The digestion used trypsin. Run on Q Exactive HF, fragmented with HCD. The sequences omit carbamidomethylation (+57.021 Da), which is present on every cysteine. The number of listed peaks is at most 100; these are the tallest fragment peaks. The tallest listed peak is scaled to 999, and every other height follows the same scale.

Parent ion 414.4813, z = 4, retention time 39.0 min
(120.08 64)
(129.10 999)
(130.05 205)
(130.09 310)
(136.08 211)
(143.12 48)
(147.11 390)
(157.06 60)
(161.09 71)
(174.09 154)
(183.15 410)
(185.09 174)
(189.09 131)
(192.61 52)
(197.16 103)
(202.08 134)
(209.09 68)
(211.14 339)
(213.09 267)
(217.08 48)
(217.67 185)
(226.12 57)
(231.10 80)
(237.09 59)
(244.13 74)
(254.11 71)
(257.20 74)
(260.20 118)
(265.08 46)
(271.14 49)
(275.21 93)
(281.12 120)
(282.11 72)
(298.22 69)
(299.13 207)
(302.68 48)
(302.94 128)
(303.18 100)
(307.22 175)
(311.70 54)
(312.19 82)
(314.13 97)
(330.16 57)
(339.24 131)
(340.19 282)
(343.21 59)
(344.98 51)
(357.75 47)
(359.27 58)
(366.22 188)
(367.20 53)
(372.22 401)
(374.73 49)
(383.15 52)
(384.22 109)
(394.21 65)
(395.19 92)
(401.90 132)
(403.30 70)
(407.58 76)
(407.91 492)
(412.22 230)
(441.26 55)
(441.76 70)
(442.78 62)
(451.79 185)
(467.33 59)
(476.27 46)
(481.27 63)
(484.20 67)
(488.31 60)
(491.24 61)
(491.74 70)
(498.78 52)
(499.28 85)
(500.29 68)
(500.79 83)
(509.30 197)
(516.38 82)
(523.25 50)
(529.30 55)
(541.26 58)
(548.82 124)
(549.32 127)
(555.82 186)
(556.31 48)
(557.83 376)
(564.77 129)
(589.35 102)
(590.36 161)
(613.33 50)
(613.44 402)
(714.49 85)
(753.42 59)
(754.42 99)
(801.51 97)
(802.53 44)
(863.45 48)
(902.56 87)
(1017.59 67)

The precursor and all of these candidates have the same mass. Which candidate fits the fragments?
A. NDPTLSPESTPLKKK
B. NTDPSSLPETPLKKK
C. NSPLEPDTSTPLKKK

C - NSPLEPDTSTPLKKK. Matches among the b and y ions: 13 for A, 8 for B and 19 for C.

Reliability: 0.99
Labelled peaks: y1-H2O 129.10, y1-NH3 130.09, y1 147.11, a2 174.09, b2 202.08, y2-H2O 257.20, a3 271.14, y2 275.21, b3-H2O 281.12, b3-NH3 282.11, b3 299.13, y5(2+) 307.22, internal-TPL 312.19, internal-PDT 314.13, internal-PLK 339.24, internal-PLE 340.19, y6(2+) 357.75, y10(3+) 372.22, a4 384.22, b4-H2O 394.21, b4-NH3 395.19, y3 403.30, b4 412.22, y8-H2O(2+) 442.78, y8(2+) 451.79, internal-PLKK 467.33, y9-H2O(2+) 500.29, y9-NH3(2+) 500.79, y9(2+) 509.30, y4 516.38, b5-H2O 523.25, b5 541.26, y10-H2O(2+) 548.82, y10-H2O(2+) isotope 549.32, y10(2+) 557.83, y5 613.44, y6 714.49, y7 801.51, y8 902.56, y9 1017.59